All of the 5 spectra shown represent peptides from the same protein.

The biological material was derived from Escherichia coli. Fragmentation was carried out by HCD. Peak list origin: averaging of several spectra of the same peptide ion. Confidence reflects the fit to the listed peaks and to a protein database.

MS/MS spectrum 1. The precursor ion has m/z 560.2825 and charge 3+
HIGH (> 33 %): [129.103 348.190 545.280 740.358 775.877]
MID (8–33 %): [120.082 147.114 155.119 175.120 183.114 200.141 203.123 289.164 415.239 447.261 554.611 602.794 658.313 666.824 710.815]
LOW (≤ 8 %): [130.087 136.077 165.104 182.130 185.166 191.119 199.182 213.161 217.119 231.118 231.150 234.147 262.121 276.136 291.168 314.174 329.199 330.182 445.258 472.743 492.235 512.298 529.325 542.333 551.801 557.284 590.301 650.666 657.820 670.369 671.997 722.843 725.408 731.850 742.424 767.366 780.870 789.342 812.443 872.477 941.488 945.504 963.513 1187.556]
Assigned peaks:
120.082,imm F
165.104,b3-H2O++
175.120,y1
182.130,b2-H2O
183.114,b2-NH3
200.141,b2
276.136,int(FQ)
289.164,y2
329.199,b3-H2O
330.182,b3-NH3
415.239,y7++
545.280,y9++
554.611,precursor-NH3+++
557.284,y4-NH3
590.301,b5
602.794,y10++
657.820,y11-H2O++
658.313,y11-NH3++
666.824,y11++
670.369,y5-NH3
731.850,y12-NH3++
740.358,y12++
767.366,y13-NH3++
775.877,y13++
812.443,y7-NH3
941.488,y8-NH3
1187.556,y10-NH3
Candidates, best first:
* KAFQDMEAALRENR: 99%

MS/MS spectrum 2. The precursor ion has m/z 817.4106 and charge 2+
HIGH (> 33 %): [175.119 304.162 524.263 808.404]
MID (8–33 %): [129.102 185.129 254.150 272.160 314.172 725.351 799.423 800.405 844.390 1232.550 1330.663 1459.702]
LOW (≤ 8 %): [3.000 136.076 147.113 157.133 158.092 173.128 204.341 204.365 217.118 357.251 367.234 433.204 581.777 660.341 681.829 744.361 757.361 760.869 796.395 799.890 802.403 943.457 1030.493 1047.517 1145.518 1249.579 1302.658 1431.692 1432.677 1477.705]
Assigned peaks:
157.133,a2
158.092,y1-NH3
175.119,y1
185.129,b2
254.150,b3-H2O
272.160,b3
304.162,y2
367.234,b4-H2O
433.204,y3
524.263,y9++
581.777,y10++
660.341,y5
681.829,y12++
725.351,y13++
757.361,y6-NH3
760.869,y14++
808.404,precursor-H2O++
844.390,y7-NH3
943.457,y8-NH3
1030.493,y9-NH3
1047.517,y9
1145.518,y10-NH3
1232.550,y11-NH3
1249.579,y11
1302.658,a13
1330.663,b13
1431.692,y13-H2O
1432.677,y13-NH3
1459.702,b14
Candidates, best first:
* IASLSDSVSNAREER: 99%

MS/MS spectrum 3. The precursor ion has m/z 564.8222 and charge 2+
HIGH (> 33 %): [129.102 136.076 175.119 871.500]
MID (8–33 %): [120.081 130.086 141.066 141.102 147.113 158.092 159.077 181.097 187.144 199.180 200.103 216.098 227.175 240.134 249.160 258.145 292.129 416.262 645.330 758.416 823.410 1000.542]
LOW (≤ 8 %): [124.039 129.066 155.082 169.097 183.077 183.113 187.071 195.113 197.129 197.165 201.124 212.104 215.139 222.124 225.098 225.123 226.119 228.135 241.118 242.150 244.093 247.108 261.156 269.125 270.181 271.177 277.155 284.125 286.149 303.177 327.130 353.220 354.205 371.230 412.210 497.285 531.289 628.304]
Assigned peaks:
158.092,y1-NH3
175.119,y1
240.134,b2-H2O
241.118,b2-NH3
258.145,b2
286.149,y2-NH3
303.177,y2
353.220,b3-H2O
354.205,b3-NH3
371.230,b3
416.262,y3
531.289,y4
628.304,y5-NH3
645.330,y5
758.416,y6
871.500,y7
1000.542,y8
Candidates, best first:
* KELLNDLQR: 99%

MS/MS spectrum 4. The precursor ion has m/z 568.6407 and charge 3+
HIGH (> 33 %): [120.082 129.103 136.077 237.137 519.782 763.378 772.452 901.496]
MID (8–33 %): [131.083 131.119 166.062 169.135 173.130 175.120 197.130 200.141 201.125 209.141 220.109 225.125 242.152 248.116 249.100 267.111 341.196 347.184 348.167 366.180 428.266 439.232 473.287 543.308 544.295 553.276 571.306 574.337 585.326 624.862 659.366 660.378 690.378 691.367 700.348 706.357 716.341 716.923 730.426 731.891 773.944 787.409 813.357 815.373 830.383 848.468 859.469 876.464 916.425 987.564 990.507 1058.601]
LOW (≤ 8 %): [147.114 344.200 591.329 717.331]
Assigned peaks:
120.082,imm F
175.120,y1
225.125,b2-NH3
242.152,b2
473.287,y4
574.337,y5
585.326,y11-NH3++
730.426,y7
731.891,y13++
787.409,y14-NH3++
859.469,y8
987.564,y9
1058.601,y10
Candidates, best first:
* IQFEQAKEGVTALNR: 99%

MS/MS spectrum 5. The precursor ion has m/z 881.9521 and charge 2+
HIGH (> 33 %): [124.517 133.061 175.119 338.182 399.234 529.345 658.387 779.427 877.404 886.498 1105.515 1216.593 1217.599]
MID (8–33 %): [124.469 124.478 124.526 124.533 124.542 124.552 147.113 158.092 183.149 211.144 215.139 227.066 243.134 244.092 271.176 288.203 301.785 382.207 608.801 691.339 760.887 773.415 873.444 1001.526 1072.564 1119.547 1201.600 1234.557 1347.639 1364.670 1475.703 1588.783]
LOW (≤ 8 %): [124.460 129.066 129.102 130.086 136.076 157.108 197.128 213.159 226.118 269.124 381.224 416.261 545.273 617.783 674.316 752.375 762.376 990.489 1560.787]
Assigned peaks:
136.076,imm Y
157.108,y1-H2O
158.092,y1-NH3
175.119,y1
215.139,a2
243.134,b2
271.176,y2-NH3
288.203,y2
381.224,b3-H2O
382.207,b3-NH3
399.234,b3
416.261,y3
529.345,y4
545.273,b4-NH3
617.783,b10++
658.387,y5
691.339,b5
752.375,y12-NH3++
760.887,y12++
762.376,b6
773.415,y6
873.444,precursor-NH3++
877.404,b7
886.498,y7
990.489,b8
1001.526,y8
1072.564,y9
1105.515,b9
1201.600,y10
1234.557,b10
1347.639,b11
1364.670,y11
1475.703,b12
1560.787,a13
1588.783,b13
Candidates, best first:
* IERYEADLDELQIR: 99%

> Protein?
Chromosome partition protein MukB (mukB, P22523).

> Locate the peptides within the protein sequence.
KAFQDMEAALRENR (230-243), IERYEADLDELQIR (350-363), IASLSDSVSNAREER (566-580), IQFEQAKEGVTALNR (864-878), KELLNDLQR (1032-1040).

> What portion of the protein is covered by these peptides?
5% (67 of 1486 residues).